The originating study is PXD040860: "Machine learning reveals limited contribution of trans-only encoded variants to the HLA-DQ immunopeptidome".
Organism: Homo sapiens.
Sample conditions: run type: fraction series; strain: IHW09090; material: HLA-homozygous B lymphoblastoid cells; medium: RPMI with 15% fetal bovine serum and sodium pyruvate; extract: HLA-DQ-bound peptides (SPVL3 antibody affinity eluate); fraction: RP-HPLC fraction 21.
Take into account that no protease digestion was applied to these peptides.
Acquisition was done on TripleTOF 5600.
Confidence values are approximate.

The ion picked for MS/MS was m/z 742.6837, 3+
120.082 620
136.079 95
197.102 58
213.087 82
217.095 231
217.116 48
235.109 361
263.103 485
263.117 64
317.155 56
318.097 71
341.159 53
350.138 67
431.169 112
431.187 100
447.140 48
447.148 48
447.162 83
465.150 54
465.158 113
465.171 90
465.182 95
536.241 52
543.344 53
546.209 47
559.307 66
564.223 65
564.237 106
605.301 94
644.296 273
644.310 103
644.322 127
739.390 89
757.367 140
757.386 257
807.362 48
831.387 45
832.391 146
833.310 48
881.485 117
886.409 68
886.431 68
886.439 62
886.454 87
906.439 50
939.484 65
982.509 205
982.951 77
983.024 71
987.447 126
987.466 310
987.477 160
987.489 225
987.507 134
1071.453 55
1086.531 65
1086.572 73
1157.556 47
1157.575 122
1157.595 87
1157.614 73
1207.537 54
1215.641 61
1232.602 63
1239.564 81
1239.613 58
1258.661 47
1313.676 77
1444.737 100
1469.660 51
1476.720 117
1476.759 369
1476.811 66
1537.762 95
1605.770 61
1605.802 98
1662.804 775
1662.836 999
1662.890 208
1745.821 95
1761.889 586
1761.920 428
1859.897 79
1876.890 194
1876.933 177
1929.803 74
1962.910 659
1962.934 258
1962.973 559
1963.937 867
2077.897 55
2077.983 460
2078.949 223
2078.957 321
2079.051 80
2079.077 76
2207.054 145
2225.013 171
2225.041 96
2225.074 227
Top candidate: FDSDVGEYRAVTELGRPDAE
Chance of being right: 99%
Mods: none
Error: +2.5 ppm
Matched intensity: 39%
Bond coverage: 15 of 19
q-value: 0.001
Protein: HLA class II histocompatibility antigen, DR beta 5 chain (HLA-DRB5, Q30154)
Order not shown by the fragments: F1-D2, G15-R16, P17-A19
Annotation: 1963.937 y18 | 1662.804 y15 | 120.082 imm. F | 1761.889 y16 | 263.103 b2 | 1476.759 y13 | 235.109 a2 | 2078.957 b19 | 644.296 y6 | 757.386 y7 | 1876.890 y17 | 987.477 y9 | 1157.575 y11 | 465.158 b4 | 431.169 y4 | 564.237 b5 | 1605.802 y14 | 1239.564 b11 | 1859.897 y17-NH3 | 1313.676 y12 | 886.431 y8 | 350.138 b3 | 1086.531 y10 | 1469.660 b13 | 447.148 b4-H2O | 546.209 b5-H2O